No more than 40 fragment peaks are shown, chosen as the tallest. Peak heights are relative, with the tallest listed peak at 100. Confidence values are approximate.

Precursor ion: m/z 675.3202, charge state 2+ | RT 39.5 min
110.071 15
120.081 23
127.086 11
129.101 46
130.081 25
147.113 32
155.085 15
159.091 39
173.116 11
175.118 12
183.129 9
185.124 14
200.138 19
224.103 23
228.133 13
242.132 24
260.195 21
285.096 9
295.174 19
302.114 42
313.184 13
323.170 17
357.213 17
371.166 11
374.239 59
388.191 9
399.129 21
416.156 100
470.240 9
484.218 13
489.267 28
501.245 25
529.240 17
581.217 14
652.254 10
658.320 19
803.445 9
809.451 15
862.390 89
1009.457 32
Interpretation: GPSVFPLAPC[+119.0041]SR
Reliability: tentative
Measured neutral mass: 1348.626 Da
Peaks accounted for:
immonium F 120.08
a(2) 127.09
y(1) 175.12
b(3)-H2O 224.10
b(4)-H2O 323.17
b(5)-H2O 470.24
y(4) 581.22
y(5) 652.25
y(7) 862.39
y(8) 1009.46

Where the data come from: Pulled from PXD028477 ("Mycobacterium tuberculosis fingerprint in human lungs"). Species listed for the study: Homo sapiens and Mycobacterium tuberculosis H37Rv. Proteins were cut into peptides with trypsin. Data acquired on Q Exactive HF-X.